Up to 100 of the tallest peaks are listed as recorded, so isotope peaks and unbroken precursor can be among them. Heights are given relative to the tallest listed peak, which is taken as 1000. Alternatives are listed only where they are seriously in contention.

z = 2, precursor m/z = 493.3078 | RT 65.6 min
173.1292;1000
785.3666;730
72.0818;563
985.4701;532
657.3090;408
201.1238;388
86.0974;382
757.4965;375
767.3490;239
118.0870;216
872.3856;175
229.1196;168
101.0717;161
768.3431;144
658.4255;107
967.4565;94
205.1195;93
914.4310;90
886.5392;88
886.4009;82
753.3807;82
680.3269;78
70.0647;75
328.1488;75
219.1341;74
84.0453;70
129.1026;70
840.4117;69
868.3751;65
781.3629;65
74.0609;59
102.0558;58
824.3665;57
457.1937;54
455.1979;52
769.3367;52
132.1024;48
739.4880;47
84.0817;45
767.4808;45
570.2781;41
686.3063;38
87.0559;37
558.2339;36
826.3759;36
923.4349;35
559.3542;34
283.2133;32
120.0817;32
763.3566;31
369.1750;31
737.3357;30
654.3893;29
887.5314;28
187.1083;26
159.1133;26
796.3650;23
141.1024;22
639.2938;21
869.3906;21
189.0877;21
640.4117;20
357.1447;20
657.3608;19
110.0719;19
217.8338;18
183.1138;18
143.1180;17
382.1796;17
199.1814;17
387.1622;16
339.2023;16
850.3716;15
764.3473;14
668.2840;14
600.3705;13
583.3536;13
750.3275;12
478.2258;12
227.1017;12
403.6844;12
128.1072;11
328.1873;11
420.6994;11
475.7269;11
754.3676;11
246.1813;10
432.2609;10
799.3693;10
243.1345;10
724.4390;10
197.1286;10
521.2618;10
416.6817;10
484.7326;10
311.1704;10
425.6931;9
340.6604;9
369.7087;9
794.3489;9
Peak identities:
118.0870 → y1 +V
219.1341 → y2 +T
559.3542 → y5 +RAL
658.4255 → y6 +V
757.4965 → y7 +V
886.5392 → y8 +E
229.1196 → b2 +VE
328.1873 → b3 +V
583.3536 → b5 +VR
654.3893 → b6 +A
767.4808 → b7 +L
640.4117 → y6-H2O
739.4880 → y7-H2O
201.1238 → a2
72.0818 → Imm-V
74.0609 → Imm-T
84.0453 → Imm-E-H2O
86.0974 → Imm-L/I
102.0558 → Imm-E
Potential peptides:
1. VEVVRALTV	confident, 99%
Mods: none
Chemical formula: C44H80N12O13
Theoretical neutral mass: 984.5968 Da
Precursor error: +4.3 ppm
Backbone bonds with an ion: 8 of 8
Species: Homo sapiens
Order not fixed by the main ion series: none

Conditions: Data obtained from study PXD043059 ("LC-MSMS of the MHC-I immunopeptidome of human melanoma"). Material from Homo sapiens was analysed. Recorded for this sample: extract: MHC class I immunoprecipitated peptides. Protease: none. Data acquired on orbitrap.